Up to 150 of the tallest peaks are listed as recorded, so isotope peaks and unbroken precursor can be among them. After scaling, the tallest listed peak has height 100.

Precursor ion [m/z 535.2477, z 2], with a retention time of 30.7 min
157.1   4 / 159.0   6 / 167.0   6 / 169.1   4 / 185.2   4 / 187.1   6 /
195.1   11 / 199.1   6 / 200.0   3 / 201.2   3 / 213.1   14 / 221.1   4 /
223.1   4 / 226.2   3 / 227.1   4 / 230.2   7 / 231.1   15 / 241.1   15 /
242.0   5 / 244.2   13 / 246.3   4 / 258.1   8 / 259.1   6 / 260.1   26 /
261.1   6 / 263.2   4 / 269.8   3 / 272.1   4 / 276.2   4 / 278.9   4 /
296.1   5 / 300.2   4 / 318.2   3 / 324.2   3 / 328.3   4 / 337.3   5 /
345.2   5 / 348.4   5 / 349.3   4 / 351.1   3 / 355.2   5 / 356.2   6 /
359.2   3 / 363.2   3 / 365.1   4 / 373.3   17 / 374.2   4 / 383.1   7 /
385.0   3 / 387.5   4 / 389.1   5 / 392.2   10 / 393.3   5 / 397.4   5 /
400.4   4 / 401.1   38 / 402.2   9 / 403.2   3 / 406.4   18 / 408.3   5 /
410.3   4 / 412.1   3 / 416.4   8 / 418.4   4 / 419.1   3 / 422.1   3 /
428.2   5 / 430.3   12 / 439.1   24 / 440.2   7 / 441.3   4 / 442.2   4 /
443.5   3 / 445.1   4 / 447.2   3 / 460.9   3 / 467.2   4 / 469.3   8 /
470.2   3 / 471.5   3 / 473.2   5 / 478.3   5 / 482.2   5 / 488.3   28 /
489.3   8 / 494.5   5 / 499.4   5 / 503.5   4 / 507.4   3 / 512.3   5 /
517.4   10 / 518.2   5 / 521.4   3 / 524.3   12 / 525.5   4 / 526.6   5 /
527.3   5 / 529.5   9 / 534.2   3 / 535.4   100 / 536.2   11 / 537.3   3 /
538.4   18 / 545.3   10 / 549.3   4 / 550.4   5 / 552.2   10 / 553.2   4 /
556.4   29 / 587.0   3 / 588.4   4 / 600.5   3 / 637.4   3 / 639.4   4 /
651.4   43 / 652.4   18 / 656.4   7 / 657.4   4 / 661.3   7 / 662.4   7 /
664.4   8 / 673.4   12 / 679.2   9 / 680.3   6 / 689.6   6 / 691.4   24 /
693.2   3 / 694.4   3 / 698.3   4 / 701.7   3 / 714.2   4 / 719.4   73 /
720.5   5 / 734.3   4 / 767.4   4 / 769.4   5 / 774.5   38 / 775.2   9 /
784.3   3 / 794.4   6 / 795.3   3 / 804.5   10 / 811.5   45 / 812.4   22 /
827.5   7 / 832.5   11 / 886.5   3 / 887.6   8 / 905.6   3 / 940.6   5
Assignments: 231.1 is a2, 241.1 is b2-18, 260.1 is y2, 373.3 is y3, 374.2 is y3 M+1, 401.1 is b3-18, 402.2 is b3-18 M+1, 406.4 is y6(2+), 419.1 is b3, 488.3 is y4, 489.3 is y4 M+1, 651.4 is y5, 652.4 is y5 M+1, 679.2 is b5-18, 811.5 is y6, 812.4 is y6 M+1
Putative peptide: EEC[+57.0215]YDILK (confident)
Calculated mass: 1068.4798 Da; Precursor error: +1.0 ppm; Intensity explained: 24%; Bond coverage: 5 of 7; Neutral mass: 1068.481 Da; Order taken from the database: L7-K8

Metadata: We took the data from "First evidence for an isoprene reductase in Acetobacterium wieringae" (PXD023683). Sample conditions: organism: enrichment culture (Acetobacterium wieringae and Comamonas sp.); material: cells; medium: H2/bicarbonate minimal medium; treatment: isoprene; time: 10 days. Peptides were generated by digestion with trypsin. Run on Orbitrap Fusion Lumos, fragmented with HCD. MS2 resolution: low (0.5 m/z tolerance).